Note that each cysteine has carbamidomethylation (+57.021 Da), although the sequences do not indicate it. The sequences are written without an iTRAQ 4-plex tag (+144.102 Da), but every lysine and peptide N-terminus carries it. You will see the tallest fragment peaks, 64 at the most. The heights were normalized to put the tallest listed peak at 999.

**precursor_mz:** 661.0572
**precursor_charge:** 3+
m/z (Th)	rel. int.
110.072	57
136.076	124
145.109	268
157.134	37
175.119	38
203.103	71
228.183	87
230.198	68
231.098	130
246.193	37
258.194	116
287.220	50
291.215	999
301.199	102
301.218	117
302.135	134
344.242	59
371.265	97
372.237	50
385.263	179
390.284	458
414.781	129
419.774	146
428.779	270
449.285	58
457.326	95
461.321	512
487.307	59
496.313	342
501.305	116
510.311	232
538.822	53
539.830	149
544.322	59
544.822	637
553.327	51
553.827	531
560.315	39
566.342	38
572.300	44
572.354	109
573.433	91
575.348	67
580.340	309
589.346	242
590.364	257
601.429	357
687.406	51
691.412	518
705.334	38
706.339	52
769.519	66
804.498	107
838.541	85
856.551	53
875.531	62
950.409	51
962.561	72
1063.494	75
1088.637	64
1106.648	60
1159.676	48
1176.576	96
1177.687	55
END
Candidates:
  LAKPASYSAITEAVK (prob. 0.99)
Modified residues: only the fixed ones | Elemental formula: C82[13C]9H153N20[15N]3O25 | Calculated monoisotopic mass: 1980.1621 Da | Error: -6.2 ppm | Share of listed intensity explained: 79% | Bond coverage: 12 of 14 | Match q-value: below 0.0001 | Protein match: Glyceraldehyde-3-phosphate dehydrogenase, testis-specific (Gapdhs, Q64467) | Stretches of unproven order: A2-K3, P4-A5
Identified fragments: 136.076 = imm(Y); 145.109 = intact tag; 203.103 = int TE-28; 230.198 = a1; 231.098 = int TE; 258.194 = b1; 291.215 = y1; 301.218 = b3^2; 302.135 = int TEA; 344.242 = int AK; 385.263 = b5^2; 390.284 = y2; 419.774 = b6-18^2; 428.779 = b6^2; 461.321 = y3; 501.305 = b7-18^2; 510.311 = b7^2; 544.822 = b8-18^2; 553.827 = b8^2; 572.354 = y4-18; 573.433 = a3; 580.340 = b9-18^2; 589.346 = b9^2; 590.364 = y4; 601.429 = b3; 687.406 = b11-18^2; 691.412 = y5; 769.519 = b5; 804.498 = y6; 838.541 = b6-18; 856.551 = b6; 875.531 = y7; 962.561 = y8; 1088.637 = b8-18; 1106.648 = b8; 1159.676 = b9-18; 1177.687 = b9

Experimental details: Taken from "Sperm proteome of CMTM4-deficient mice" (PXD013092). The material is from Mus musculus. Digestion enzyme: trypsin. Mass spectrometer: Q Exactive.